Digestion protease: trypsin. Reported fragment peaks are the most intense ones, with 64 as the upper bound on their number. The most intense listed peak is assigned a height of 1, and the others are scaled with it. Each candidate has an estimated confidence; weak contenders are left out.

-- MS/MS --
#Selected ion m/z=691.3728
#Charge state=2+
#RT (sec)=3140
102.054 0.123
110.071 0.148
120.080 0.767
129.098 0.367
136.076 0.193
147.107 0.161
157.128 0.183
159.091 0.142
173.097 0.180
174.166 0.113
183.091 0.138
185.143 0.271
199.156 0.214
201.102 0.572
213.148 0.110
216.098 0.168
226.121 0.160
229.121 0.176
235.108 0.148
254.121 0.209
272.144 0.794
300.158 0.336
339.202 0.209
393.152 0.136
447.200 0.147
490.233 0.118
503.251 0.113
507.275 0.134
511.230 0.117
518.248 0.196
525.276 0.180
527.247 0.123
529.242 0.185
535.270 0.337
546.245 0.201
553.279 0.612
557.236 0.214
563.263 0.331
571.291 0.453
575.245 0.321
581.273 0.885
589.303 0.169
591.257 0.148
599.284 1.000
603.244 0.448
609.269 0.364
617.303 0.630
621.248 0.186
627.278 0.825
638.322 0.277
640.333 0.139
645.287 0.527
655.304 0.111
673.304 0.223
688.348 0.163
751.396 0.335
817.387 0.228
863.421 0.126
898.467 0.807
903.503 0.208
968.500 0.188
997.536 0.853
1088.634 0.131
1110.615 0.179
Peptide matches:
  EAAIVFINDYVK 70%
Peak labels: 102.054 is a1, 120.080 is imm(F), 136.076 is imm(Y), 638.322 is y5, 751.396 is y6, 898.467 is y7, 997.536 is y8, 1110.615 is y9